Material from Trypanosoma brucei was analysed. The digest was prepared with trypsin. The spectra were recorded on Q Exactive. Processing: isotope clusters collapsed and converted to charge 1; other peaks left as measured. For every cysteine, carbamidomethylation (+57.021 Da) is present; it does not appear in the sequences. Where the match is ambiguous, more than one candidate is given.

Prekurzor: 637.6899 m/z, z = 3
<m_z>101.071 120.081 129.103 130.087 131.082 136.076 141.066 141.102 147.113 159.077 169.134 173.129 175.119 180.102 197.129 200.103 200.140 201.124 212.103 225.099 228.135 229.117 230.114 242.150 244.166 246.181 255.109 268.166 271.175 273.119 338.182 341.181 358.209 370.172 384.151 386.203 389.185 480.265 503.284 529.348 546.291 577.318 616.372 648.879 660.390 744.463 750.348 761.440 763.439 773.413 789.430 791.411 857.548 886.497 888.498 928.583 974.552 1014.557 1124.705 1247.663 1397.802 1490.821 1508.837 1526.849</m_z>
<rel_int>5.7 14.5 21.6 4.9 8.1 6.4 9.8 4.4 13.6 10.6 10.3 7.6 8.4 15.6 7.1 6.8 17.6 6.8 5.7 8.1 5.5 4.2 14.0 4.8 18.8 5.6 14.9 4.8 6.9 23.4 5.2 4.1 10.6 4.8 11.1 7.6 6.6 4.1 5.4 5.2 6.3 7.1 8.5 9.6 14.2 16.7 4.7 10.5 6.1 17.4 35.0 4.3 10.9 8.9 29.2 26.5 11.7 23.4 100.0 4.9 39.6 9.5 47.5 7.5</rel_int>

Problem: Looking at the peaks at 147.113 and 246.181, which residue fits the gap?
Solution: The peaks are 99.068 apart, matching valine (V) with residue mass 99.068.

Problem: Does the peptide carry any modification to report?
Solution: Nope.

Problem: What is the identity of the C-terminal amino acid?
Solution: That is lysine (K).

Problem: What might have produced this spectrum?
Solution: GTNIQTGDPVAIKLEQVK (0.99)

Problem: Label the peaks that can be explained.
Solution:
Q immonium	101.071
y1-H2O	129.103
y1-NH3	130.087
a2	131.082
b2-H2O	141.066
y1	147.113
b2	159.077
internal PV-CO	169.134
internal PV	197.129
internal NI-CO	200.140
internal QT-H2O	212.103
internal NI	228.135
internal QT	230.114
internal IQ	242.150
y2	246.181
b3-H2O	255.109
internal PVA	268.166
b3	273.119
a4	358.209
b4	386.203
y4	503.284
y5	616.372
y12++	648.879
y6	744.463
y14++	763.439
y7	857.548
y8	928.583
y10	1124.705
y13	1397.802
y14-NH3	1508.837

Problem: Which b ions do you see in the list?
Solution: b2, b3 and b4.

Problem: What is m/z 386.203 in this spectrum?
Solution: m/z 386.203, ion b4, the first 4 residues (GTNI), charge 1+.